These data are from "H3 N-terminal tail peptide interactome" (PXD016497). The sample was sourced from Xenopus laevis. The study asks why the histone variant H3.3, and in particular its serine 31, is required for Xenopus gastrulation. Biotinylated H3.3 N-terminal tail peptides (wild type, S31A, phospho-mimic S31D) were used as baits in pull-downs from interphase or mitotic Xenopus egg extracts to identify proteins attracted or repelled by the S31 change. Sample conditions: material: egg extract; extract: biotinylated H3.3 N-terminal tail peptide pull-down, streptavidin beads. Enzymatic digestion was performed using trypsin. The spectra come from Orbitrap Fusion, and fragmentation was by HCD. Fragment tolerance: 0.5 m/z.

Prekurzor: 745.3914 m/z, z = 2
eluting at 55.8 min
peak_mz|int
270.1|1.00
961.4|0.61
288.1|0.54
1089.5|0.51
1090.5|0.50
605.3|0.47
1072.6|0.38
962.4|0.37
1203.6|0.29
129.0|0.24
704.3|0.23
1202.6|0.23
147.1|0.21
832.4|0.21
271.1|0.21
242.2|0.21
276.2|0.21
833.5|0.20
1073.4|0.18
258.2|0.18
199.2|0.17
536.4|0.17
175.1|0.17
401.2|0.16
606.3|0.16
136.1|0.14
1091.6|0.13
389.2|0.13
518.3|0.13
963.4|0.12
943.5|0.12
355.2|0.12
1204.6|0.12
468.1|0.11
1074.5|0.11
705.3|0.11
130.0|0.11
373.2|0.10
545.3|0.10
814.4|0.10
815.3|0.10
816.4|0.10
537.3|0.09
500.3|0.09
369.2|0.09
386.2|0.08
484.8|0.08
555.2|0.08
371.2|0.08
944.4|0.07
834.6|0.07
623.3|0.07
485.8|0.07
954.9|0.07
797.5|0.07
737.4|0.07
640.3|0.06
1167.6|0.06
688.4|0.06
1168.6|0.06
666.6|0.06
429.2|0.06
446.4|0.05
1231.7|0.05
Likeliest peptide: SSLLQEQVSELEK
Reliability: 0.99
Also possible: -
Monoisotopic mass: 1488.7672 Da
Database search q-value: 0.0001
Measured neutral mass: 1488.768 Da
Residues whose order the peaks leave open: E12-K13
Annotated peaks:
y1-H2O: 129.0
y1 or a2: 147.1
b2: 175.1
y2-H2O: 258.2
b3-H2O: 270.1
y2: 276.2
b3: 288.1
y3-H2O: 371.2
a4: 373.2
y3: 389.2
b4: 401.2
y4-H2O: 500.3
y4: 518.3
y9-H2O^2: 536.4
y9^2: 545.3
y5: 605.3
y5+i: 606.3
b6-H2O: 640.3
y6: 704.3
y6+i: 705.3
y7-H2O: 814.4
y7: 832.4
y8-H2O: 943.5
y8: 961.4
y8+i: 962.4
y9: 1089.5
y10: 1202.6